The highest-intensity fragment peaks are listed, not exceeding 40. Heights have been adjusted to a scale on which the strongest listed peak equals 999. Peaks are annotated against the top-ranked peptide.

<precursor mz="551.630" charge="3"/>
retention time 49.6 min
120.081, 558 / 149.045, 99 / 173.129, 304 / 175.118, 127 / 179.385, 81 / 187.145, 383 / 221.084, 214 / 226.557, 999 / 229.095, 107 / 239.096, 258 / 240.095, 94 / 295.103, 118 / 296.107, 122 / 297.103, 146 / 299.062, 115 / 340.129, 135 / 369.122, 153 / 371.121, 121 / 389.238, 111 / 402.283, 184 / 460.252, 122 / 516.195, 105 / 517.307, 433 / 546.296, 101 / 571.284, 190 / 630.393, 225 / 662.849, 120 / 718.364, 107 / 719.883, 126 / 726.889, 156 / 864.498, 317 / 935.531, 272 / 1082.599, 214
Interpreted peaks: 175.118: y1 +R | 402.283: y3 +KV | 517.307: y4 +D | 630.393: y5 +I | 389.238: y6++ +F | 864.498: y7 +S | 935.531: y8 +A | 1082.599: y9 +F | 662.849: y11++ +NQ | 719.883: y12++ +N | 571.284: b5 | 718.364: b6 +F | 187.145: a2 | 229.095: NN internal | 120.081: Imm-F
Peptide candidates:
#1 TLNNQFASFIDKVR | 0.99
Measured neutral mass: 1651.868 Da

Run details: The sample was sourced from Homo sapiens. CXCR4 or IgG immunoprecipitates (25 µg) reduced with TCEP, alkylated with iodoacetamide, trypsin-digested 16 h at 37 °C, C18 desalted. Recorded for this sample: material: breast cancer cells; treatment: IgG control immunoprecipitation. Proteins were proteolysed with trypsin. The spectra come from Q Exactive HF, and fragmentation was by HCD.